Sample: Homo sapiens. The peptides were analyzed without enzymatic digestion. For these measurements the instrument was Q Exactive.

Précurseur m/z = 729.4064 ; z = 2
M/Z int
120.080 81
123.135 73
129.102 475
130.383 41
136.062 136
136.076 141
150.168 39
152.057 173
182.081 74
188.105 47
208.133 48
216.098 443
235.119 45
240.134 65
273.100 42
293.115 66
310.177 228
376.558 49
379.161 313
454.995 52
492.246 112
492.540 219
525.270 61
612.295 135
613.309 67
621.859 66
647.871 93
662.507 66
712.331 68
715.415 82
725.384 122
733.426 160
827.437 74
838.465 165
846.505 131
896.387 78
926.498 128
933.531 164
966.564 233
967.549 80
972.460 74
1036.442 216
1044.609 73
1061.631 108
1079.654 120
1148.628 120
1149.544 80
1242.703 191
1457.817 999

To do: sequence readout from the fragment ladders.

A neutral mass of 1456.798 Da follows from the precursor at m/z 729.4064 with charge 2+.

Series: y; read from: C-terminus; start: water plus a proton (19.018):
y1 182.081: +163.063 = Y
y2 310.177: +128.096 = K
y4 525.270: +215.093 = a gap that could be N + T, or Q + S
y5 612.295: +87.025 = S
y6 725.384: +113.089 = L/I
y7 838.465: +113.081 = L/I
y8 966.564: +128.099 = K
y9 1079.654: +113.090 = L/I
y10 1242.703: +163.049 = Y
Final y -> MH+: 215.10 = a gap that could be N + T, or Q + S

b ions read from the N-terminal end; the starting point is a proton (1.007):
b2 216.098: +215.091 = a gap that could be N + T, or Q + S
b3 379.161: +163.063 = Y
b4 492.246: +113.085 = L/I
b6 733.426: +241.180 = a gap that could be K + L/I
b7 846.505: +113.079 = L/I
b8 933.531: +87.026 = S
b10 1148.628: +215.097 = a gap that could be N + T, or Q + S
Step from the final b ion to the whole peptide (MH+ - H2O): 291.17 = a gap that could be K + Y

From these steps alone: [215.091]YLKLLS[215.097]KY. I and L are not distinguished.

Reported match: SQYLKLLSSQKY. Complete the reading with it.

215.091 Da is SQ, whose residues add up to 215.091.
215.097 Da is SQ, whose residues add up to 215.091.
Peptide mass: 1456.793 Da (calculated).

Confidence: confident
Peaks accounted for:
b2	216.10
b3	379.16
y8	966.56
y2	310.18
y10	1242.70
y7	838.47
b8	933.53
b6	733.43
Y immonium	136.08
y5	612.30
b7	846.51
y6	725.38
b10	1148.63
y9	1079.65
b4	492.25
y9-H2O	1061.63
b6-H2O	715.42
y1	182.08
y10^2	621.86
y4	525.27
a2	188.11